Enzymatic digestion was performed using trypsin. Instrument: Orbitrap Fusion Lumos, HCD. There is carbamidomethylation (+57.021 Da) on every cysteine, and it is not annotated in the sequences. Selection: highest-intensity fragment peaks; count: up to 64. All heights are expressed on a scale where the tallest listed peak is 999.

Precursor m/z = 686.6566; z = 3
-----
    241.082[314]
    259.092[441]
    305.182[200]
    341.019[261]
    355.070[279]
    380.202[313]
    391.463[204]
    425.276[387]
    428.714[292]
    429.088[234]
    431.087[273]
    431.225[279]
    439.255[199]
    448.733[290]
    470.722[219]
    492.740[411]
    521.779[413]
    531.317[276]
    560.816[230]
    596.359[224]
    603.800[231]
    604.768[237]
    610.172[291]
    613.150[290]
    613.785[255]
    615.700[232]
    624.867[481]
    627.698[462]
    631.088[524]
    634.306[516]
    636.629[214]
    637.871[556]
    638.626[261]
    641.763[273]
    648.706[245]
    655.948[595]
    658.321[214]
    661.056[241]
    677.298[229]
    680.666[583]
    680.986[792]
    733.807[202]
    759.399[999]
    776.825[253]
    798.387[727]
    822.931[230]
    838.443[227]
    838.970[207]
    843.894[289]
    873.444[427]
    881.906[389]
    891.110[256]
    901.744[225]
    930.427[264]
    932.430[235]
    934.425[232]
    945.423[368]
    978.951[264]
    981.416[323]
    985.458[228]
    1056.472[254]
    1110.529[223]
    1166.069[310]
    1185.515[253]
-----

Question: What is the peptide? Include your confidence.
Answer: TPLLDEEEEENPDK(gg)ASK
Estimated confidence: probable
Lower-ranked matches: TPLLDEEEEENPDKASK(gg) (outside chance)
The site of the modification is ambiguous.

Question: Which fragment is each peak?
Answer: 305.18 [y3] | 380.20 [y6(2+)] | 425.28 [b4] | 428.71 [y7-17(2+)] | 439.26 [PLLD internal] | 492.74 [y8-18(2+)] | 759.40 [y6] | 798.39 [b7] | 873.44 [y7] | 930.43 [y15(2+)] | 978.95 [y16(2+)] | 985.46 [y8-17] | 1056.47 [b9] | 1185.52 [b10]

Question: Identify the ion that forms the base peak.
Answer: Assignment for m/z 759.399: y6, i.e. the last 6 residues (PDKASK), charge 1+.